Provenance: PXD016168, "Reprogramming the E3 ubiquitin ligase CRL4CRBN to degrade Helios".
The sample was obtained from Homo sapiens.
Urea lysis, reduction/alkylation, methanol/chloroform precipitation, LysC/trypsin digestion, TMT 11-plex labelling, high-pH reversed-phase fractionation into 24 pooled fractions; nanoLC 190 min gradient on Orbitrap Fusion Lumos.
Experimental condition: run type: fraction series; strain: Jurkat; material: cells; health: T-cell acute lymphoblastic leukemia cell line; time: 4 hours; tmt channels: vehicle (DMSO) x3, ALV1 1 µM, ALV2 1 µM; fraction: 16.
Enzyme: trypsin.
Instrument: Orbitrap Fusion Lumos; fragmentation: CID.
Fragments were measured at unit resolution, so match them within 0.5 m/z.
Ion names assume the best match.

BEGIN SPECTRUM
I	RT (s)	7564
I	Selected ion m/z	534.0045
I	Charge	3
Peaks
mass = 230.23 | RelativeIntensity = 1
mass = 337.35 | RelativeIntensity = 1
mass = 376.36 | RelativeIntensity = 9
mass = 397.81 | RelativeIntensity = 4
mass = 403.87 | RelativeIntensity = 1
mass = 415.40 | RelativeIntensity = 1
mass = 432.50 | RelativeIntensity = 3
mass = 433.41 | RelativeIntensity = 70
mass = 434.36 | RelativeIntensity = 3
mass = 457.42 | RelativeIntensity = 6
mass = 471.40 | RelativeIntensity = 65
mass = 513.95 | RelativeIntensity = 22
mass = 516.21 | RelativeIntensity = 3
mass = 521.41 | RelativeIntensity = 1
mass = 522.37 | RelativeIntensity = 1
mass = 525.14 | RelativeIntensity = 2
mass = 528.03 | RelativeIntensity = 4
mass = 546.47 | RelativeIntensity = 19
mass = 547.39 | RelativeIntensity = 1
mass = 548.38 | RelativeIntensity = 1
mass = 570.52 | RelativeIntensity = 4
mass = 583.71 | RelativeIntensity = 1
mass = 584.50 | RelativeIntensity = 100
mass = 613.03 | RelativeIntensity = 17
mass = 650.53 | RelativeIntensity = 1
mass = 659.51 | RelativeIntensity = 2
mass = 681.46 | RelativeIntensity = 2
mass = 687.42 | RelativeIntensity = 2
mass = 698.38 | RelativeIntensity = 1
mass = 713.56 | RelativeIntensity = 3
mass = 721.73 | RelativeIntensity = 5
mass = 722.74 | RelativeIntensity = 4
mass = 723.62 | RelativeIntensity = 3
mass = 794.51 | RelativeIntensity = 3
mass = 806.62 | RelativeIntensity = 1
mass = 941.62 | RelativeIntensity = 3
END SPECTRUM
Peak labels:
- 376.36: y1+
- 397.81: b5++
- 433.41: y2+
- 434.36: y2+ 13C
- 471.40: b6++
- 546.47: y3+
- 547.39: y3+ 13C
- 584.50: b8++
- 613.03: b9++
- 659.51: y4+
- 681.46: b4+
- 794.51: b5+
- 806.62: y5+
- 941.62: b6+
Rank 1: [+229.1629]-HNTVIFILGK[+229.1629]
Match probability: 0.99
PTMs: a TMT 6/10/11-plex tag on the N-terminus and a TMT 6/10/11-plex tag on K10
Elemental formula: C70[13C]8H128N16[15N]2O17
Calculated monoisotopic mass: 1598.9914 Da
Matched intensity: 80%
Backbone bonds with an ion: 6 of 9
Precursor neutral mass: 1598.992 Da